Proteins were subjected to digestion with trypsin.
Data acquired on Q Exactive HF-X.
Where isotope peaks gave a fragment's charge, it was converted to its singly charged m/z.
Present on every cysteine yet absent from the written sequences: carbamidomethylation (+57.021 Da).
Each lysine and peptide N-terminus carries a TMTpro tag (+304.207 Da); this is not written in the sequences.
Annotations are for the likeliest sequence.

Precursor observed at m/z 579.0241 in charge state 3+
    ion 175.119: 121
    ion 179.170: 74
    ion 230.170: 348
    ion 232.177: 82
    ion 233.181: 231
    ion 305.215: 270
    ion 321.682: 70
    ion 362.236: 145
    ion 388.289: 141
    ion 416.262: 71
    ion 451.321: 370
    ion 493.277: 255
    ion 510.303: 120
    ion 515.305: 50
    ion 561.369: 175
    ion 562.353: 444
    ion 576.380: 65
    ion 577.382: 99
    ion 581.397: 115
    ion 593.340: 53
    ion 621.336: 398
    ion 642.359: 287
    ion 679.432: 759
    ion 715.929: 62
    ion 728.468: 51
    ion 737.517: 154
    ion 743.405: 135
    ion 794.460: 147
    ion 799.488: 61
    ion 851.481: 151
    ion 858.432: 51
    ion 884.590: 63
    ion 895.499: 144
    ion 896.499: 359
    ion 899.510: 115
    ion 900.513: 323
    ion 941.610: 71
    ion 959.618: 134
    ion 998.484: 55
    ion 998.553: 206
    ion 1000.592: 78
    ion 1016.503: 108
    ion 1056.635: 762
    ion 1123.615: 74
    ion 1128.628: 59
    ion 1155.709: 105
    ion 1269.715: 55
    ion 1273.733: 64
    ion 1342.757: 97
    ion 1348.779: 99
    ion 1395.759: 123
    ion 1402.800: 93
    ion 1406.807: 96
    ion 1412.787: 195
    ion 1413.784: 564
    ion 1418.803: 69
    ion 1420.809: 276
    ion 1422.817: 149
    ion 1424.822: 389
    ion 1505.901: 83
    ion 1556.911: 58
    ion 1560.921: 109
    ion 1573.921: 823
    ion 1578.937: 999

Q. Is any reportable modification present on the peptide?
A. No, none to report.

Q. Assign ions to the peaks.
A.
1056.64 b4
679.43 y3
562.35 y2-18
451.32 y1
305.22 whole tag
998.55 y6
737.52 b1
851.48 y5
794.46 y4
1155.71 b5
941.61 b3
884.59 b2

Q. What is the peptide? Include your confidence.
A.
* KFGDVEK [99%]

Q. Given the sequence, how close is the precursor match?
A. A theoretical m/z of 579.0239 puts the error at +0.4 ppm.

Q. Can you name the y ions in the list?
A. y1, y3, y4, y5 and y6.

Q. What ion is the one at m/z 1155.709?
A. m/z 1155.709 is identified as b5, representing the first 5 residues (KFGDV), charge 1+.

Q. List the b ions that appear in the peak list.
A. b1, b2, b3, b4 and b5.